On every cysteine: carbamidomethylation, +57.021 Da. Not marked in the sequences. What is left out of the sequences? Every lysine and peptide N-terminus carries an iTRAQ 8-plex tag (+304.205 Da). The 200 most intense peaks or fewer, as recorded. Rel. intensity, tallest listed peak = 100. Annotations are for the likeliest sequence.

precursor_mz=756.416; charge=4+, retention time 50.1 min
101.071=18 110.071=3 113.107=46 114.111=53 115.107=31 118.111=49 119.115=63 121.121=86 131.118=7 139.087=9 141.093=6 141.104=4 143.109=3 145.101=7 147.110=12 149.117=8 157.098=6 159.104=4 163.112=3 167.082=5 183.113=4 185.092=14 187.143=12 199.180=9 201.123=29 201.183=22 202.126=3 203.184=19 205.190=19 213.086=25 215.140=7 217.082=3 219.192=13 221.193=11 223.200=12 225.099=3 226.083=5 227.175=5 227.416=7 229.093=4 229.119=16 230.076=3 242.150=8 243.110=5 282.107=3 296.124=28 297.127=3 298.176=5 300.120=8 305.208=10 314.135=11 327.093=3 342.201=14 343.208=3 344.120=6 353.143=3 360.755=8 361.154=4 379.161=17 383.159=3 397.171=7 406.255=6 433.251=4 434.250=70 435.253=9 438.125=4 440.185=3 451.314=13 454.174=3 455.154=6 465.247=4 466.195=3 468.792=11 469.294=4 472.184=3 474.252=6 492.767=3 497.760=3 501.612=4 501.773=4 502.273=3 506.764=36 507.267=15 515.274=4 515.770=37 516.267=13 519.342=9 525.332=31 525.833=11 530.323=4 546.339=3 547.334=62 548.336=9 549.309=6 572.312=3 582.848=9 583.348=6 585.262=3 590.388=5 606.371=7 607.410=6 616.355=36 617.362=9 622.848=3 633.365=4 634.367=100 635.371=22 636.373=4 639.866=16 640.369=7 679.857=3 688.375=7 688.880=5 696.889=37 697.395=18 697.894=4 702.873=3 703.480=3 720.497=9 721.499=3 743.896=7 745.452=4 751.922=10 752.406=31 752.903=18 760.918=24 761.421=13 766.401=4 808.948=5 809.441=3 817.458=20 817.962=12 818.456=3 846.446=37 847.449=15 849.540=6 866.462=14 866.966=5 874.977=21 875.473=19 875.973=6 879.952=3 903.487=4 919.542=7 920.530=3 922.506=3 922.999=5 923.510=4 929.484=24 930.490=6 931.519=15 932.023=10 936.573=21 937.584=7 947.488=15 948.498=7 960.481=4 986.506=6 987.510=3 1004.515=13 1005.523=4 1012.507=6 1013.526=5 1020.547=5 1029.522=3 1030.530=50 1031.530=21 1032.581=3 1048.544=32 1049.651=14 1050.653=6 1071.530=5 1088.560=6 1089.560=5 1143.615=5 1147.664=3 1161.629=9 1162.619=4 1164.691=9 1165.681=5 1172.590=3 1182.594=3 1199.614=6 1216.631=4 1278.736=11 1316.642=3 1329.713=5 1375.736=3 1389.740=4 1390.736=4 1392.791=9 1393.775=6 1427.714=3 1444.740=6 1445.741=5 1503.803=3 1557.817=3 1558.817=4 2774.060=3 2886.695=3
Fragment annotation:
  451.314 y1 +K
  607.410 y2 +R
  720.497 y3 +L
  360.755 y3^2
  849.540 y4 +E
  936.573 y5 +S
  468.792 y5^2
  1049.651 y6 +I
  525.332 y6^2
  1164.691 y7 +D
  582.848 y7^2
  1278.736 y8 +N
  639.866 y8^2
  1392.791 y9 +N
  696.889 y9^2
  760.918 y10^2 +Q
  817.458 y11^2 +L
  874.977 y12^2 +D
  931.519 y13^2 +L
  434.250 b1 +E
  547.334 b2 +I
  634.367 b3 +S
  846.446 b5 +PD
  947.488 b6 +T
  1048.544 b7 +T
  1161.629 b8 +L
  1389.740 b10 +LD
  590.388 y2-NH3
  703.480 y3-NH3
  919.542 y5-NH3
  1147.664 y7-NH3
  1375.736 y9-NH3
  688.375 y9-NH3^2
  1503.803 y10-NH3
  752.406 y10-NH3^2
  808.948 y11-NH3^2
  866.462 y12-NH3^2
  922.506 y13-H2O^2
  922.999 y13-NH3^2
  616.355 b3-H2O
  929.484 b6-H2O
  1030.530 b7-H2O
  1143.615 b8-H2O
  406.255 a1
  519.342 a2
  606.371 a3
  818.456 a5
  1020.547 a7
  751.922 parent-H2O^4
  157.098 internal SP-CO
  167.082 internal SP-H2O
  183.113 internal IS-H2O
  185.092 internal SP
  187.143 internal TL-CO
  199.180 internal LL-CO
  201.123 internal IS
  213.086 internal PD
  215.140 internal TL
  217.082 internal DT
  227.175 internal LL
  229.093 internal NN
  229.119 internal LD
  230.076 internal ND
  242.150 internal LQ
  243.110 internal QN
  282.107 internal SPD-H2O
  296.124 internal PDT-H2O
  298.176 internal ISP
  300.120 internal SPD
  314.135 internal PDT
  342.201 internal LLD
  344.120 internal NND
  101.071 immonium Q
  113.107 tag reporter
  114.111 tag reporter
  115.107 tag reporter
  118.111 tag reporter
  119.115 tag reporter
  121.121 tag reporter
  202.126 internal IS+i
  297.127 internal PDT-H2O+i
  343.208 internal LLD+i
  435.253 b1+i
  469.294 y5^2+i
  525.833 y6^2+i
  548.336 b2+i
  583.348 y7^2+i
  617.362 b3-H2O+i
  635.371 b3+i
  636.373 b3+2i
  640.369 y8^2+i
  688.880 y9-NH3^2+i
  697.395 y9^2+i
  697.894 y9^2+2i
  721.499 y3+i
  752.903 y10-NH3^2+i
  761.421 y10^2+i
  817.962 y11^2+i
  847.449 b5+i
  866.966 y12-NH3^2+i
  875.473 y12^2+i
  875.973 y12^2+2i
  930.490 b6-H2O+i
  932.023 y13^2+i
  937.584 y5+i
  948.498 b6+i
  1031.530 b7-H2O+i
  1050.653 y6+i
  1390.736 b10+i
Candidate: EISPDTTLLDLQNNDISELRK
Probability: 0.99
Competing matches: none
PTMs: only the fixed ones
Calculated mass: 3021.6444 Da
Matched intensity: 75%
Cleavages seen: 19 of 20
Protein's organism: Capra hircus
Measured neutral mass: 3021.635 Da

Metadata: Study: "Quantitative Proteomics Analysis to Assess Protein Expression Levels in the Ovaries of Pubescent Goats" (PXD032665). This one is from Capra hircus. Conditions of this sample: strain: Anhui white goat; material: ovary; itraq mix: prepubertal and pubertal ovaries. Protease for the digest: trypsin. What were the spectra measured on? Q Exactive HF.